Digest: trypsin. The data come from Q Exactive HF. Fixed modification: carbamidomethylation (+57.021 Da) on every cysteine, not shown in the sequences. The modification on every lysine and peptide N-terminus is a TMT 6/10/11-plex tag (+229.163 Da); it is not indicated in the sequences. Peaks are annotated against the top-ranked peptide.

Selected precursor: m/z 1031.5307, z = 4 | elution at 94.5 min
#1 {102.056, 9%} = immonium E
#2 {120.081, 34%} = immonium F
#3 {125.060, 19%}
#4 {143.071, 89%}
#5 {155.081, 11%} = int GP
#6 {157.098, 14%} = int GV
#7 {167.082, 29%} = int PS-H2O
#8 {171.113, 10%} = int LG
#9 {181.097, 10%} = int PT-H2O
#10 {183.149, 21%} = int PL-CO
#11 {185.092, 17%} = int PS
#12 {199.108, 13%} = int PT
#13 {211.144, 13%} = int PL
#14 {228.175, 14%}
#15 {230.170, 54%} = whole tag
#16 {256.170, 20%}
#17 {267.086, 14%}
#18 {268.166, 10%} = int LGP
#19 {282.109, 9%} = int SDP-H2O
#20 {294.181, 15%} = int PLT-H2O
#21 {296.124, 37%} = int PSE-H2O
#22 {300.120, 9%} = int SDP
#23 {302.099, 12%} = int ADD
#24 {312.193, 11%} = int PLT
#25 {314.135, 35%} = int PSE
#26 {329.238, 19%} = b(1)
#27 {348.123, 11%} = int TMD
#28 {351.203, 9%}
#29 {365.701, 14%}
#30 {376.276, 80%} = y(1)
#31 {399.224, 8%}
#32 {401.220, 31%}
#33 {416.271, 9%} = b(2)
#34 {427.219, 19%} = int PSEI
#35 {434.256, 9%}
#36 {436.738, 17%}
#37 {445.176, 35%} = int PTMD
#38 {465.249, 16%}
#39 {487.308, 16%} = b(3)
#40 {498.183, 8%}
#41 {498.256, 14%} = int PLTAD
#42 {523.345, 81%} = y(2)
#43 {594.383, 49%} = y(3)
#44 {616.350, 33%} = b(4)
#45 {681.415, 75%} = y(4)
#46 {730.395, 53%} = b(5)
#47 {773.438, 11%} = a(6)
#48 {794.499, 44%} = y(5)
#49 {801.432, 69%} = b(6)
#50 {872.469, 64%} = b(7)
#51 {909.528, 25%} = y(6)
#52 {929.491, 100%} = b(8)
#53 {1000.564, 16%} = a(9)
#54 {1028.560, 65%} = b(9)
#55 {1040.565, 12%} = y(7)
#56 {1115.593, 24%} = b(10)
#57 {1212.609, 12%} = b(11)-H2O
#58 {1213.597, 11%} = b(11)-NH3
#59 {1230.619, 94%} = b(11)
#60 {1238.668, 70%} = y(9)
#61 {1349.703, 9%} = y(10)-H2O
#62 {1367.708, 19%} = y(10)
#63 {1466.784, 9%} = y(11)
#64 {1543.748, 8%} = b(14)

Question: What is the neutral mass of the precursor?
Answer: M = (m/z − 1.00728) × 4 = 4122.094 Da.

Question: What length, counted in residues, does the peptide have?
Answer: Peptide length = 36 residues.

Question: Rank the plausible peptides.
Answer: {"VSAENAAGVSDPSEILGPLTADDAFVEPTMDLSAFK": "99%"}

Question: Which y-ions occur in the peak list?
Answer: y1, y2, y3, y4, y5, y6, y7, y9, y10 and y11.

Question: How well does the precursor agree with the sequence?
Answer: Expected m/z 1031.5263; deviation +4.3 ppm.

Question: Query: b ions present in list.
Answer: b1, b2, b3, b4, b5, b6, b7, b8, b9, b10, b11 and b14.

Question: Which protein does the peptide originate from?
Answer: Titin (Ttn, A2ASS6), residues 15155 to 15190.